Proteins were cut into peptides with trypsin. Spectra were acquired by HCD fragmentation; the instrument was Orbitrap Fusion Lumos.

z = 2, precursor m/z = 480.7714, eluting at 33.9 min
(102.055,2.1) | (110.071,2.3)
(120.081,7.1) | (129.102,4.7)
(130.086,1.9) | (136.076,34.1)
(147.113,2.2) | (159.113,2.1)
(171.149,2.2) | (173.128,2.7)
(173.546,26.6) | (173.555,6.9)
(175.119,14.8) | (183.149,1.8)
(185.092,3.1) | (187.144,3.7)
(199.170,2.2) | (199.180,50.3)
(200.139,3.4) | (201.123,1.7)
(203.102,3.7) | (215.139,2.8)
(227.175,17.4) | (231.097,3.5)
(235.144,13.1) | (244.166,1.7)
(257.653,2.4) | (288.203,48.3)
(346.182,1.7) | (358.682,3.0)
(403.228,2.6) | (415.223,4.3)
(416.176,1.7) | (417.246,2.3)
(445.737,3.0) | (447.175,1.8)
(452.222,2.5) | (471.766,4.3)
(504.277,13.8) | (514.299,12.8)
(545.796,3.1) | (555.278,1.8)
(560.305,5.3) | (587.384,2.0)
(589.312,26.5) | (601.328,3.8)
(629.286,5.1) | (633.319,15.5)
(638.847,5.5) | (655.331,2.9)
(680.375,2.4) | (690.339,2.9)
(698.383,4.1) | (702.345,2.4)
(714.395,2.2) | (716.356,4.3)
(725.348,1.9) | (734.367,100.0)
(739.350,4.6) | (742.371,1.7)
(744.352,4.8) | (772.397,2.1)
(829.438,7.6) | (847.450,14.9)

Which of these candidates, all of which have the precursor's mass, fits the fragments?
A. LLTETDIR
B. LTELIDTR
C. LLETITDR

It's A: LLTETDIR.

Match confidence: very high, 99%
Interpreted peaks: 734.367 -> y6; 199.180 -> a2; 288.203 -> y2; 227.175 -> b2; 633.319 -> y5; 847.450 -> y7; 175.119 -> y1; 504.277 -> y4; 829.438 -> y7-H2O; 471.766 -> precursor-H2O++; 415.223 -> y7-H2O++; 716.356 -> y6-H2O; 203.102 -> int(TE-CO); 187.144 -> int(LT-CO); 231.097 -> int(TE); 358.682 -> y6-H2O++; 655.331 -> b6-H2O; 215.139 -> int(LT); 403.228 -> y3; 102.055 -> imm(E); 447.175 -> int(TETD)